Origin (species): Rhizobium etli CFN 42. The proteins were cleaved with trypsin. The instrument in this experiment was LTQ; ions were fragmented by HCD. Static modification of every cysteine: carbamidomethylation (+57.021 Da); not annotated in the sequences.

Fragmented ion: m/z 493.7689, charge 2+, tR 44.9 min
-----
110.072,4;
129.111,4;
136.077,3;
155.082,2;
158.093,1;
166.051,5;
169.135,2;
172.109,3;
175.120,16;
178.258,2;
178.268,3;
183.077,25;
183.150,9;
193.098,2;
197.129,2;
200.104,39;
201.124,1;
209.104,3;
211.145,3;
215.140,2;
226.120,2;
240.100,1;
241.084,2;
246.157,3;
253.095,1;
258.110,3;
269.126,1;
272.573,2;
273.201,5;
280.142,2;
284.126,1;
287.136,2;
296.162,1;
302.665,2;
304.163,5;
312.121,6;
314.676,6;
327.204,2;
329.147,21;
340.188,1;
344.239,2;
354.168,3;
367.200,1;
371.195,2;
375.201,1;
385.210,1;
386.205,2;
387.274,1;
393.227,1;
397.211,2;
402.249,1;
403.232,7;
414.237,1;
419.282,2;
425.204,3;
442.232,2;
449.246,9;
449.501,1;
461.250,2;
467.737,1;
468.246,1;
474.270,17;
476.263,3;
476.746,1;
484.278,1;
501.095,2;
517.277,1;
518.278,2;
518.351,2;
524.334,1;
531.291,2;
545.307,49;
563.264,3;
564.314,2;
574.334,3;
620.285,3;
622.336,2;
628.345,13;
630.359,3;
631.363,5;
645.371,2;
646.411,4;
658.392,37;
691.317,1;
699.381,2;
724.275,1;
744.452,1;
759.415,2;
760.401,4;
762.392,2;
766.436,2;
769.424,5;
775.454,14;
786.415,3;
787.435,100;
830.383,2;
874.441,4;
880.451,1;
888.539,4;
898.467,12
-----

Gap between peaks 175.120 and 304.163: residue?
The residue mass of glutamate (E) is 129.043, which matches the gap of 129.043.

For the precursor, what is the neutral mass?
Multiplying (m/z − 1.00728) by 2 gives a neutral mass of 985.523 Da.

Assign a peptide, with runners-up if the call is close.
AQEIAAVER, probability 99%

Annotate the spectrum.
158.093 [y1-17], 172.109 [a2], 175.120 [y1], 183.077 [b2-17], 200.104 [b2], 240.100 [int QE-18], 258.110 [int QE], 287.136 [y2-17], 304.163 [y2], 312.121 [b3-17], 329.147 [b3], 371.195 [int QEI], 385.210 [int EIAA], 386.205 [y3-17], 403.232 [y3], 414.237 [a4], 425.204 [b4-17], 442.232 [b4], 449.246 [y8-18^2+], 474.270 [y4], 545.307 [y5], 658.392 [y6], 769.424 [y7-18], 787.435 [y7], 898.467 [y8-17]
Looks chimeric with: AHALTQASAPQVER [z=3] - 209.104 [b2], 280.142 [b3], 393.227 [b4], 531.291 [y4], 622.336 [b6], 628.345 [y5], 699.381 [y6], 786.415 [y7]